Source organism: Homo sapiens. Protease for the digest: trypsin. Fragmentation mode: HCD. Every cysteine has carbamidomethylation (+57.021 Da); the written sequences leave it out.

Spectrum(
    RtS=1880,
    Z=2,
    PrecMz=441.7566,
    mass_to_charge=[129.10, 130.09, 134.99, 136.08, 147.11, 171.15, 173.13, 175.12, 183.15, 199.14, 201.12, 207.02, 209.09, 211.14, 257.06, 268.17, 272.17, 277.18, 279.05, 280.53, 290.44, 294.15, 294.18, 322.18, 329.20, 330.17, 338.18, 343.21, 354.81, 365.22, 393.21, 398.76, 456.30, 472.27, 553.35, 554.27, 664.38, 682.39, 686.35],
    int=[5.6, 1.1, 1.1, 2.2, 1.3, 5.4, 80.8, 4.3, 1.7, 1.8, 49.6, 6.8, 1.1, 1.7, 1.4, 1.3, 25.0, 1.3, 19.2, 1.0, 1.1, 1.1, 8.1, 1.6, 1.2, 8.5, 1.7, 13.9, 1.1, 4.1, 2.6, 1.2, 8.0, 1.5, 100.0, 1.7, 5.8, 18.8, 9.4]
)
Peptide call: SLQ(deam)PLAPR - 0.99
Mods: deamidation on Q3; Formula: C39H67N11O12; Calculated mass: 881.4971 Da; Error: +1.8 ppm; Intensity explained: 77%; Protein match: Major vault protein (MVP, Q14764); Protein positions: 445-452; Protein's organism: Homo sapiens; Observed mass: 881.499 Da; Residues whose order the peaks leave open: S1-L2
Fragment assignments:
173.13  a2
175.12  y1
183.15  PL-CO internal
201.12  b2
211.14  PL internal
272.17  y2
277.18  y5++
330.17  b3
343.21  y3
456.30  y4
553.35  y5
682.39  y6